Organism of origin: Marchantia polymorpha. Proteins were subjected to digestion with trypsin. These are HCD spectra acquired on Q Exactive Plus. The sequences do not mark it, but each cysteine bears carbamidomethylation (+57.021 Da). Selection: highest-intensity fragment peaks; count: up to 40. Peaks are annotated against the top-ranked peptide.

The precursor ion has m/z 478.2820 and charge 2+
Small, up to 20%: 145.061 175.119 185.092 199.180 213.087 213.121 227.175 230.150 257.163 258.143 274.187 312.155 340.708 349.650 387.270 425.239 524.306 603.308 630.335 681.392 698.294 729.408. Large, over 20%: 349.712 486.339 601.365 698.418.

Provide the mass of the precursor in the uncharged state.
Neutral mass: 954.549 Da; formula: (m/z − 1.00728) × 2.

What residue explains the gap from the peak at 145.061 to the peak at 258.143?
It works out to 113.082, which fits leucine or isoleucine (L/I) (residue mass 113.084).

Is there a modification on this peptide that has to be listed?
The answer is no.

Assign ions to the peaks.
b2 at 145.061, y1 at 175.119, internal-PD-CO at 185.092, internal-PD at 213.087, a3 at 230.150, y2-NH3 at 257.163, b3 at 258.143, y2 at 274.187, internal-PDV at 312.155, y6-H2O++ at 340.708, y6++ at 349.712, y3 at 387.270, internal-IPDV at 425.239, y4 at 486.339, internal-PDVLV at 524.306, y5 at 601.365, y6-NH3 at 681.392, y6 at 698.418

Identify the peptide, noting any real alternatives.
- SGIPDVLVR - 0.99

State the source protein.
Plastid lipid-associated protein/fibrillin conserved domain-containing protein (AXG93_4548s1220, A0A176W8V6), residues 289 to 297 (other genes whose proteins hold it: 1).